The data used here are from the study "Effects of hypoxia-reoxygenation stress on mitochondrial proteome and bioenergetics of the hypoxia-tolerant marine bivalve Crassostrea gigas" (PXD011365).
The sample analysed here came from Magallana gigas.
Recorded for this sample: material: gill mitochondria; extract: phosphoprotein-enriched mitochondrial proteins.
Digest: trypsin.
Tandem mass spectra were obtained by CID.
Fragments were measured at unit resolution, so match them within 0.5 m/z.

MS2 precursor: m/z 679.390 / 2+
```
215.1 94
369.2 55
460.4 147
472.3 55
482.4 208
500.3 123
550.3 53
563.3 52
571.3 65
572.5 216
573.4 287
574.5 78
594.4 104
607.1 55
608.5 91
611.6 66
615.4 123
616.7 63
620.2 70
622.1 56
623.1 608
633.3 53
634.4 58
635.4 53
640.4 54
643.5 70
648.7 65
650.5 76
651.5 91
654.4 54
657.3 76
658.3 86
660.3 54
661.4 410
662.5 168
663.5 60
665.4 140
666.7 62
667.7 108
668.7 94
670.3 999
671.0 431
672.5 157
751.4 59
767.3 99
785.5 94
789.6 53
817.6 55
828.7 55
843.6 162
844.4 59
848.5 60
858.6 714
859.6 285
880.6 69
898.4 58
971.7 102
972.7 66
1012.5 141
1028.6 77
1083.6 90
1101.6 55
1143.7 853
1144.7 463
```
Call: LTN[+0.9840]GIWVLAELK
Probability correct: 98%
Modifications: deamidation on N3 | Theoretical neutral mass: 1356.7653 Da | Backbone bonds with an ion: 8 of 11
Ions assigned:
```
215.1 94 b2
369.2 55 b4-H2O
460.4 147 y4
472.3 55 a5
482.4 208 b5-H2O
500.3 123 b5
550.3 53 n/a
563.3 52 n/a
571.3 65 n/a
572.5 216 y10(2+)
573.4 287 y5
574.5 78 y5 iso1
594.4 104 n/a
607.1 55 n/a
608.5 91 n/a
611.6 66 n/a
615.4 123 n/a
616.7 63 n/a
620.2 70 n/a
622.1 56 n/a
623.1 608 y11(2+)
633.3 53 n/a
634.4 58 n/a
635.4 53 n/a
640.4 54 n/a
643.5 70 n/a
648.7 65 n/a
650.5 76 n/a
651.5 91 n/a
654.4 54 y6-H2O
657.3 76 n/a
658.3 86 n/a
660.3 54 n/a
661.4 410 n/a
662.5 168 n/a
663.5 60 n/a
665.4 140 n/a
666.7 62 n/a
667.7 108 n/a
668.7 94 n/a
670.3 999 prec-H2O(2+)
671.0 431 n/a
672.5 157 y6
751.4 59 n/a
767.3 99 n/a
785.5 94 b7
789.6 53 n/a
817.6 55 n/a
828.7 55 n/a
843.6 162 n/a
844.4 59 n/a
848.5 60 n/a
858.6 714 y7
859.6 285 y7 iso1
880.6 69 b8-H2O
898.4 58 b8
971.7 102 y8
972.7 66 y8 iso1
1012.5 141 n/a
1028.6 77 y9
1083.6 90 n/a
1101.6 55 n/a
1143.7 853 y10
1144.7 463 y10 iso1
```